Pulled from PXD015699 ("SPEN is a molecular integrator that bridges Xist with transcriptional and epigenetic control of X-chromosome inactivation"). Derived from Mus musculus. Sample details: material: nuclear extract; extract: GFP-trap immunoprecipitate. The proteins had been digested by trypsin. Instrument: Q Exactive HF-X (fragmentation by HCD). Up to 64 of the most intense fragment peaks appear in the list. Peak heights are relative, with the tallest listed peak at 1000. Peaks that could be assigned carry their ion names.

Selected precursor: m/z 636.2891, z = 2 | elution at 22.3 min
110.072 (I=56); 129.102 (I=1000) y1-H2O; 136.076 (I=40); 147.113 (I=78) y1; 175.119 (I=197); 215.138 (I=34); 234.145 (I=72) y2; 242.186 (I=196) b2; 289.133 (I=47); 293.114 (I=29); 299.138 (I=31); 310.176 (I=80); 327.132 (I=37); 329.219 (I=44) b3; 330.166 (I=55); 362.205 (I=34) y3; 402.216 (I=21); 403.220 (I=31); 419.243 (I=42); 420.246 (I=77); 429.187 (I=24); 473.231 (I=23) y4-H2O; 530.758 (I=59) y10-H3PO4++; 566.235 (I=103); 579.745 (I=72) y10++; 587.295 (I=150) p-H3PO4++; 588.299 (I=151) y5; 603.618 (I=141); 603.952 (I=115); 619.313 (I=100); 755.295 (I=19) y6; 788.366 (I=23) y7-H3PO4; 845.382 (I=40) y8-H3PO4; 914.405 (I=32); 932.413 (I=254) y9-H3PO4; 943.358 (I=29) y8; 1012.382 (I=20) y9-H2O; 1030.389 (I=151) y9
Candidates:
  LKSGMS(ph)PEQSK [98%]
Modifications: phosphorylation on S6
Molecular formula: C49H87N14O21PS
Share of listed intensity explained: 65%
Observed mass: 1270.564 Da
Residues whose order the peaks leave open: G4-M5, P7-E8